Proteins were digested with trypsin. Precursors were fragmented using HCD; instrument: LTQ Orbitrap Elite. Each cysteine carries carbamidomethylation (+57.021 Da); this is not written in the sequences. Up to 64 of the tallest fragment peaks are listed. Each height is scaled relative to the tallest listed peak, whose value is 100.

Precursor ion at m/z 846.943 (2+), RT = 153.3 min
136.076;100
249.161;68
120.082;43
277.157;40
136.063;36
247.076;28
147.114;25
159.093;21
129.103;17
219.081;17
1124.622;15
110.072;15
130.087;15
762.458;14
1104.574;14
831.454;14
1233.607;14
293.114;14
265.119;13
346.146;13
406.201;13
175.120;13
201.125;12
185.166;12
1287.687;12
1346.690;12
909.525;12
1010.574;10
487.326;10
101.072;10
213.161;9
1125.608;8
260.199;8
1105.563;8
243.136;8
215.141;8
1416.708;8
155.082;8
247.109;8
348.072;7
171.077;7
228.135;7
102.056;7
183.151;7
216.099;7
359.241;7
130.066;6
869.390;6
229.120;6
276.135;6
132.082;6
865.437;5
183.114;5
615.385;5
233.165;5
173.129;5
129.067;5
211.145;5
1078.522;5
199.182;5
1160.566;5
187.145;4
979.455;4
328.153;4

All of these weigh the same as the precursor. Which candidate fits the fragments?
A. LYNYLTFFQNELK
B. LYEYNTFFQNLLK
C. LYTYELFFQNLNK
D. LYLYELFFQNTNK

B, LYEYNTFFQNLLK.

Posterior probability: 0.99
Annotated peaks: 147.114 y1; 260.199 y2; 487.326 y4; 615.385 y5; 762.458 y6; 909.525 y7; 1010.574 y8; 1124.622 y9; 1287.687 y10; 1416.708 y11; 277.157 b2; 406.201 b3; 129.103 y1-H2O; 130.087 y1-NH3; 249.161 a2; 216.099 internal-NT; 228.135 internal-NL; 265.119 internal-YE-CO; 276.135 internal-FQ; 293.114 internal-YE; 101.072 Q immonium; 102.056 E immonium; 120.082 F immonium; 136.076 Y immonium
Another precursor seems to contribute: DMVLECINNMILAR/2 at m/z 846.42, with 175.120 y1; 247.076 b2; 346.146 b3; 359.241 y3; 831.454 y7; 1104.574 y9